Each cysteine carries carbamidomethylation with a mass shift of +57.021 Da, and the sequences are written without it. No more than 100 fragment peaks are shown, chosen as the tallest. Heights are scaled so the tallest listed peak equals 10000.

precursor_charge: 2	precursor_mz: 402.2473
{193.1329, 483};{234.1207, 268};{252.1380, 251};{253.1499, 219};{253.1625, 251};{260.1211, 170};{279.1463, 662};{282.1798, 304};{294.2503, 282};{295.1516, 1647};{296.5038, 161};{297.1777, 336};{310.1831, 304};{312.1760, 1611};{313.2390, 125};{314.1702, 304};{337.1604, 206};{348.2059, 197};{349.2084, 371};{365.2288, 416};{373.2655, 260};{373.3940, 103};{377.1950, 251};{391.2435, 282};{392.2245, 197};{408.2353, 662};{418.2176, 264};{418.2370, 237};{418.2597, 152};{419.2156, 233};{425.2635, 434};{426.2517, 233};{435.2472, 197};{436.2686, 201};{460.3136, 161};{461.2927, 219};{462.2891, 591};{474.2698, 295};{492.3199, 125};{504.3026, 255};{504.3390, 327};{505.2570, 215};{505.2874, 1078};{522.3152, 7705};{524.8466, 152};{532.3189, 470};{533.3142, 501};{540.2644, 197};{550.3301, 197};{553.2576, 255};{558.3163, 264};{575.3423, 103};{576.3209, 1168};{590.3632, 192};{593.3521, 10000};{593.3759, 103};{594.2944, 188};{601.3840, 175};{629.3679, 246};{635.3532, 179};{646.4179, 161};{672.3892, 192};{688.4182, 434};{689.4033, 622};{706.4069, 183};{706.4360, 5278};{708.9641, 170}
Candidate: PLAPIHR
Certainty: high, 99%
Mods: none
Elemental formula: C37H62N12O8
Calculated mass: 802.4814 Da
Precursor mass error: -1.6 ppm
Backbone bonds with an ion: 6 of 6
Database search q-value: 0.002
Protein's organism: Caulobacter vibrioides
Cleavage: one end was not made by the enzyme
Fragment matches: 193.1329 b2-H2O | 253.1499 y4-NH3^2 | 282.1798 b3 | 295.1516 y2-NH3 | 297.1777 y5^2 | 312.1760 y2 | 348.2059 int(PIH) | 408.2353 y3-NH3 | 425.2635 y3 | 492.3199 b5 | 504.3026 y4-H2O | 505.2874 y4-NH3 | 522.3152 y4 | 576.3209 y5-NH3 | 593.3521 y5 | 601.3840 a6 | 629.3679 b6 | 689.4033 y6-NH3 | 706.4360 y6

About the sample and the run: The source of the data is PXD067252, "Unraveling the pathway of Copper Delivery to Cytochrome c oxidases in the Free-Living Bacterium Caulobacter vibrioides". The biological source of the sample is Caulobacter vibrioides NA1000. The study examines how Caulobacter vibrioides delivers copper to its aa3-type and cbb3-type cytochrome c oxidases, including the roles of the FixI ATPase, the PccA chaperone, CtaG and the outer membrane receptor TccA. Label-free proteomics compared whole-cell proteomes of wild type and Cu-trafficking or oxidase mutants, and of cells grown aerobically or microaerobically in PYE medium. The sample: strain: NA1000; material: whole cells. Peptides were produced with trypsin as the protease. Instrument = timsTOF Pro.